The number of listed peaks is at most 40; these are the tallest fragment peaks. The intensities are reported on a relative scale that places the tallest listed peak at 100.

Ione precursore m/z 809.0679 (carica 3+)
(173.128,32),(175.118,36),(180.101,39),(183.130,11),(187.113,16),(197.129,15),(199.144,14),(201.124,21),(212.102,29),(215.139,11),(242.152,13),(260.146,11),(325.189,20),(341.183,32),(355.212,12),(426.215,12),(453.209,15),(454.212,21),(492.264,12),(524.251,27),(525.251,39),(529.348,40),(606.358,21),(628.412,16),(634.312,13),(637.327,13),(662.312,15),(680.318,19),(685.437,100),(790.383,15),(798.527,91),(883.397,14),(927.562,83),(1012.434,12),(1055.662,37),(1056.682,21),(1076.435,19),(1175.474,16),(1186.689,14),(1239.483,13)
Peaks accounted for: 175.12: y1 | 529.35: y5 | 628.41: y6 | 685.44: y7 | 798.53: y8 | 927.56: y9 | 1055.66: y10 | 1186.69: y11 | 1076.44: b9 | 1239.48: b10 | 197.13: b2-CH4SO | 883.40: b8-CH4SO | 1012.43: b9-CH4SO | 242.15: int GLA
ID: LM(ox)ESHGFEEYMKELGVGLALR
Match confidence: fairly confident, 90%
Mods: oxidation on M2
Calculated monoisotopic mass: 2424.1818 Da
Matched intensity: 50%
Cleavages seen: 9 of 20
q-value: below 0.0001
From protein: Fatty acid-binding protein 5 (Fabp5, Q05816)
Order taken from the database: L1-E9, G17-L20

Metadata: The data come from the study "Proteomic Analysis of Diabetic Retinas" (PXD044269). Origin (species): Mus musculus. Experimental condition: strain: C57BL/6J; material: retina; extract: global proteome (no glycan enrichment). The protease used was trypsin. Acquired on LTQ Orbitrap Velos.